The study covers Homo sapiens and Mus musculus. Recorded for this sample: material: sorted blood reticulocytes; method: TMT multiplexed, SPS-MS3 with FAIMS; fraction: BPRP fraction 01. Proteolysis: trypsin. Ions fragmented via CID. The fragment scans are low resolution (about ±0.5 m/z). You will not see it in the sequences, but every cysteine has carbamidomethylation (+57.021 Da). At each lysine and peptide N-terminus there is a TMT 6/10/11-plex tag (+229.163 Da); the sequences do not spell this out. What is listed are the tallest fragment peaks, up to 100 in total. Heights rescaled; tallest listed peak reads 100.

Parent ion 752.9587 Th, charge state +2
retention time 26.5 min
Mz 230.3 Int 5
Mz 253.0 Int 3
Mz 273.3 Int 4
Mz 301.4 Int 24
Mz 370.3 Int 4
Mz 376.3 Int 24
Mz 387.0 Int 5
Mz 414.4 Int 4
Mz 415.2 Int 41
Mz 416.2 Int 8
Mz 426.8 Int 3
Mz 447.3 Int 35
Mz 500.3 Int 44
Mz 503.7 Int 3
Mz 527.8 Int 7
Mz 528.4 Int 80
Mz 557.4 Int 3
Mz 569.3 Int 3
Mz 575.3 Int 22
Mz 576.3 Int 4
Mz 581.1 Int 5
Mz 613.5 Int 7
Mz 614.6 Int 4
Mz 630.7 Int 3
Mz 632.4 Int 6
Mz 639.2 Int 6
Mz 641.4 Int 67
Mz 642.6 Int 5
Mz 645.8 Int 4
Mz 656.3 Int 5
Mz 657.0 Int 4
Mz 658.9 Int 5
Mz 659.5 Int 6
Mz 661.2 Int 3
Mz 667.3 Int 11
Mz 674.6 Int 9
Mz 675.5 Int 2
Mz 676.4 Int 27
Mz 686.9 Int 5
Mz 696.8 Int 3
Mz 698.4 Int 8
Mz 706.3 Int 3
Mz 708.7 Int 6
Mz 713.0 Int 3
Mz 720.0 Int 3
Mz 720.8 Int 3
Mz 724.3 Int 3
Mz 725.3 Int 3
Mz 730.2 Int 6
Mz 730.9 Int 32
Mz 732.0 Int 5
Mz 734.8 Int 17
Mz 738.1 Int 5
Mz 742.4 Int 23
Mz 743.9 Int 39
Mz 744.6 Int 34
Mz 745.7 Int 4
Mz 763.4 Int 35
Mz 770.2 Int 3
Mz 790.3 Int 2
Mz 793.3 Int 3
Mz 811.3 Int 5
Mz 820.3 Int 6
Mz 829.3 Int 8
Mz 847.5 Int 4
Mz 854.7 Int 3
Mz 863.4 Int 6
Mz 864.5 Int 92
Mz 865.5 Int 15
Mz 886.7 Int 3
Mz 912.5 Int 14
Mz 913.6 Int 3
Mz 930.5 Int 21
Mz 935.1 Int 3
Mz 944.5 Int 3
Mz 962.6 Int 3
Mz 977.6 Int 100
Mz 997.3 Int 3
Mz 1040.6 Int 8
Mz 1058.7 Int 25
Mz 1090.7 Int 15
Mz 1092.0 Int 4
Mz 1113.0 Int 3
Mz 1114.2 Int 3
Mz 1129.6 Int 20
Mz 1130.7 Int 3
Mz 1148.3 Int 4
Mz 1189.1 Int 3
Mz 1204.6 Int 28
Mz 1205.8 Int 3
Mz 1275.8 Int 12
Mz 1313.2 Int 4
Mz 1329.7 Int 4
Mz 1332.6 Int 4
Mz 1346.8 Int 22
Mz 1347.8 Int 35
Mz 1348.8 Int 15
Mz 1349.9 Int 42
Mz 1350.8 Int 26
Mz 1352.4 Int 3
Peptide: ANIITSTQAK
Match confidence: 0.99
Mods: only the fixed ones; Chemical formula: C60[13C]8H119N15[15N]2O20; Monoisotopic mass: 1503.9026 Da; Share of listed intensity explained: 61%; Protein: Lysosomal cholesterol signaling protein (Gpr155, A2AWR3); Species: Mus musculus
Assignments: 376.3 y1, 447.3 y2, 575.3 y3, 676.4 y4, 763.4 y5, 864.5 y6, 977.6 y7, 1090.7 y8, 1204.6 y9, 415.2 b2, 528.4 b3, 641.4 b4, 742.4 b5, 930.5 b7, 1058.7 b8, 1129.6 b9, 557.4 y3-H2O, 847.5 y6-NH3, 725.3 b5-NH3, 912.5 b7-H2O, 1040.6 b8-H2O, 273.3 a1, 500.3 a3, 743.9 precursor-H2O++, 416.2 b2 13C, 576.3 y3 13C, 865.5 y6 13C, 1130.7 b9 13C, 1205.8 y9 13C